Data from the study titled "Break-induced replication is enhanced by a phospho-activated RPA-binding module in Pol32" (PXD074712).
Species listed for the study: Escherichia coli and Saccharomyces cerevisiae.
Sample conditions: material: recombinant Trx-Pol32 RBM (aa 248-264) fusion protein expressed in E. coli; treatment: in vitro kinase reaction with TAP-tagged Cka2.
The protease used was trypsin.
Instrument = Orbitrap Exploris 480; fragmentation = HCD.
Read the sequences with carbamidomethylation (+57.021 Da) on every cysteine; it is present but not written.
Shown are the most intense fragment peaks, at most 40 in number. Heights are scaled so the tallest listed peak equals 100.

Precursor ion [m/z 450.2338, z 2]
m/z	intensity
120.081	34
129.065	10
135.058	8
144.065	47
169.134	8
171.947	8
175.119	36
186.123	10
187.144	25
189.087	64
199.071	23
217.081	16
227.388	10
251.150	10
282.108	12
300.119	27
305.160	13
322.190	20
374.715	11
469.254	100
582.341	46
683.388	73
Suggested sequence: DTTIFFR 99%
Mods: none
Elemental formula: C42H62N10O12
Precursor error: -2.0 ppm
Intensity explained: 74%
Bond coverage: 5 of 6
Protein match: Biopolymer transport protein ExbD (exbD, P0ABV4)
Protein positions: 99-105
Protein's organism: Escherichia coli
Marked peaks:
120.081	34	imm. F
129.065	10	unknown
135.058	8	unknown
144.065	47	unknown
169.134	8	unknown
171.947	8	unknown
175.119	36	y1+
186.123	10	unknown
187.144	25	unknown
189.087	64	a2+
199.071	23	b2-H2O+
217.081	16	b2+
227.388	10	unknown
251.150	10	unknown
282.108	12	unknown
300.119	27	b3-H2O+
305.160	13	y2-NH3+
322.190	20	y2+
374.715	11	unknown
469.254	100	y3+
582.341	46	y4+
683.388	73	y5+